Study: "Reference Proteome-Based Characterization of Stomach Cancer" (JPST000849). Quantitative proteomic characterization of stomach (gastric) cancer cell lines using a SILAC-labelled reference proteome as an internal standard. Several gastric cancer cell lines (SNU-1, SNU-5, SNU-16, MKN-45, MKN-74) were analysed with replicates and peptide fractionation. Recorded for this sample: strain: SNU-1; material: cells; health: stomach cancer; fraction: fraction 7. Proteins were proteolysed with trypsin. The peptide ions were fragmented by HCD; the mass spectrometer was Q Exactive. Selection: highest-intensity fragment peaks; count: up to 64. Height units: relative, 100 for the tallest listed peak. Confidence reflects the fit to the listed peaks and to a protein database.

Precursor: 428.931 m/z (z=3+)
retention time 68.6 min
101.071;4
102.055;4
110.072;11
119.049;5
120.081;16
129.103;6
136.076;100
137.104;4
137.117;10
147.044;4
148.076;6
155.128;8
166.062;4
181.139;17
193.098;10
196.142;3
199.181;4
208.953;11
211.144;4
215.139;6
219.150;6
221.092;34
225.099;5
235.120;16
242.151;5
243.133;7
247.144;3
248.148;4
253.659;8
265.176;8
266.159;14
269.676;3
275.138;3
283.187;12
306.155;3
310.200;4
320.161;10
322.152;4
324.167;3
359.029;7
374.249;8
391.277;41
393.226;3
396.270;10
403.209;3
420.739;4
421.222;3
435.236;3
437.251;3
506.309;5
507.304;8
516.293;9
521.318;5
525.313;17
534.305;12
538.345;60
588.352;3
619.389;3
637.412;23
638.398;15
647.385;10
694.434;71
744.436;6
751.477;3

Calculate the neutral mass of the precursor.
With 1.00728 as the proton mass, (m/z − 1.00728) × 3 = 1283.771 Da.

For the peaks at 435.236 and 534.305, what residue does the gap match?
The gap amounts to 99.069; the matching residue is valine (V) at residue mass 99.068.

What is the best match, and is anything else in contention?
LPHSVLLEIQK[+8.0142], very high, 99%

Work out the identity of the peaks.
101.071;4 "immonium Q"
102.055;4 "immonium E"
110.072;11 "immonium H"
119.049;5 "?"
120.081;16 "?"
129.103;6 "?"
136.076;100 "?"
137.104;4 "?"
137.117;10 "y1-18"
147.044;4 "?"
148.076;6 "?"
155.128;8 "y1"
166.062;4 "?"
181.139;17 "?"
193.098;10 "?"
196.142;3 "?"
199.181;4 "?"
208.953;11 "?"
211.144;4 "b2"
215.139;6 "?"
219.150;6 "?"
221.092;34 "?"
225.099;5 "?"
235.120;16 "?"
242.151;5 "?"
243.133;7 "?"
247.144;3 "?"
248.148;4 "?"
253.659;8 "?"
265.176;8 "y2-18"
266.159;14 "y2-17"
269.676;3 "?"
275.138;3 "?"
283.187;12 "y2"
306.155;3 "?"
310.200;4 "?"
320.161;10 "?"
322.152;4 "?"
324.167;3 "?"
359.029;7 "?"
374.249;8 "?"
391.277;41 "?"
393.226;3 "?"
396.270;10 "y3"
403.209;3 "?"
420.739;4 "?"
421.222;3 "?"
435.236;3 "b4"
437.251;3 "?"
506.309;5 "a5"
507.304;8 "y4-18"
516.293;9 "b5-18"
521.318;5 "?"
525.313;17 "y4"
534.305;12 "b5"
538.345;60 "?"
588.352;3 "?"
619.389;3 "a6"
637.412;23 "?"
638.398;15 "y5"
647.385;10 "b6"
694.434;71 "?"
744.436;6 "?"
751.477;3 "y6"